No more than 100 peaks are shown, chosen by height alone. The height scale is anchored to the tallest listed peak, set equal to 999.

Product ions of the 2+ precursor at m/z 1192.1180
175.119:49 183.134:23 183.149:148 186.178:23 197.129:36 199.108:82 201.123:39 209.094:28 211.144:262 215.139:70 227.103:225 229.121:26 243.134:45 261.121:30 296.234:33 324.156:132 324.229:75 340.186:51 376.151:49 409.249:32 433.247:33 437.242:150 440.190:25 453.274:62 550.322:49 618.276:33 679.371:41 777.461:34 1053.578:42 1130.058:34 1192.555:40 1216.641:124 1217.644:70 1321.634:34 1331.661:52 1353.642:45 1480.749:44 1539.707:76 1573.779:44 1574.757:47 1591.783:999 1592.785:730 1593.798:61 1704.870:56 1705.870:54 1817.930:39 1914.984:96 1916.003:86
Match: ELPEPLIPYDYFEVFLTAAR
Confidence: high
Theoretical neutral mass: 2382.2148 Da | Precursor mass error: +2.8 ppm | Cleavages seen: 11 of 19 | Precursor neutral mass: 2382.221 Da
Peaks accounted for: 175.119 is y1, 183.149 is int LP-CO, 199.108 is int PE-CO, 201.123 is int EV-CO, 209.094 is int PE-H2O, 211.144 is int LP, 215.139 is a2, 227.103 is int PE, 229.121 is int EV, 243.134 is b2, 324.156 is int PEP, 324.229 is int PLI, 340.186 is b3, 376.151 is int PYD, 433.247 is int FLTA, 437.242 is int LPEP, 453.274 is int EPLI, 550.322 is int PEPLI, 679.371 is b6, 777.461 is y7, 1053.578 is y9, 1216.641 is y10, 1217.644 is y10 iso1, 1331.661 is y11, 1573.779 is y13-H2O, 1574.757 is y13-NH3, 1591.783 is y13, 1592.785 is y13 iso1, 1593.798 is y13 iso2, 1704.870 is y14, 1705.870 is y14 iso1, 1817.930 is y15, 1914.984 is y16, 1916.003 is y16 iso1

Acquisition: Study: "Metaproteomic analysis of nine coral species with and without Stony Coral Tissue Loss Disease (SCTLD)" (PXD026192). Sample details: organism: Pseudodiploria strigosa; material: coral nubbin (tissue with skeleton). The proteins were cleaved with trypsin. Instrument | Orbitrap Fusion Lumos.